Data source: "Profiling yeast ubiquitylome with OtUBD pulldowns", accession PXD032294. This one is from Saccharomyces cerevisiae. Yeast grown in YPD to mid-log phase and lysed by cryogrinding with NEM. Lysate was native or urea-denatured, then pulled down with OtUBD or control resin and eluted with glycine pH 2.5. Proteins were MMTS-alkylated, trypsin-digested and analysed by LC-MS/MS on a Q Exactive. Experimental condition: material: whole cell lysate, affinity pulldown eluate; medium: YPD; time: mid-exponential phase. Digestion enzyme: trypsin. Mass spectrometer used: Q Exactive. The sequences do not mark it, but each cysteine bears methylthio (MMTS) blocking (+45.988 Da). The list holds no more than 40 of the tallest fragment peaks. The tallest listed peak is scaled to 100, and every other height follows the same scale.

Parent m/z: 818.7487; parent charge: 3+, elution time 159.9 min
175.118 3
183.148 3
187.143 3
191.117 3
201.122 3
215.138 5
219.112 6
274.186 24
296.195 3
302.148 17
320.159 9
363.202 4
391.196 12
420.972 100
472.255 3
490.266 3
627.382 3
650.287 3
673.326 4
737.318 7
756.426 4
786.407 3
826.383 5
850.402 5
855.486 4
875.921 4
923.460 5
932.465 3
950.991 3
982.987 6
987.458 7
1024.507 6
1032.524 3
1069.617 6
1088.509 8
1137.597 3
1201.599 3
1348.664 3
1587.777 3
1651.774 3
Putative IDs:
#1 ATFAVTLVSESFLTHLSNM(+15.99)DVR (0.99)
Molecular formula: C108H172N28O35S
Theoretical neutral mass: 2453.2261 Da
Precursor mass error: -0.7 ppm
Intensity explained: 59%
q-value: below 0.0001
Source protein: Alanine/arginine aminopeptidase (AAP1, P37898)
Protein positions: 150-171
Protein's organism: Saccharomyces cerevisiae
Measured neutral mass: 2453.224 Da
Labelled peaks: 175.12 y1, 274.19 y2, 650.29 y5, 737.32 y6, 850.40 y7, 987.46 y8, 1088.51 y9, 1201.60 y10, 1348.66 y11, 1651.77 y14, 826.38 y14²⁺, 875.92 y15²⁺, 932.47 y16²⁺, 982.99 y17²⁺, 1032.52 y18²⁺, 320.16 b3, 391.20 b4, 490.27 b5, 673.33 y6-CH4SO, 786.41 y7-CH4SO, 1137.60 y10-CH4SO, 1587.78 y14-CH4SO, 923.46 y16-H2O²⁺, 302.15 b3-H2O, 472.26 b5-H2O, 950.99 b18-H2O²⁺, 1024.51 b19-H2O²⁺, 363.20 a4, 187.14 int. TL-CO, 191.12 int. FA-CO, 201.12 int. VT, 215.14 int. TL, 219.11 int. FA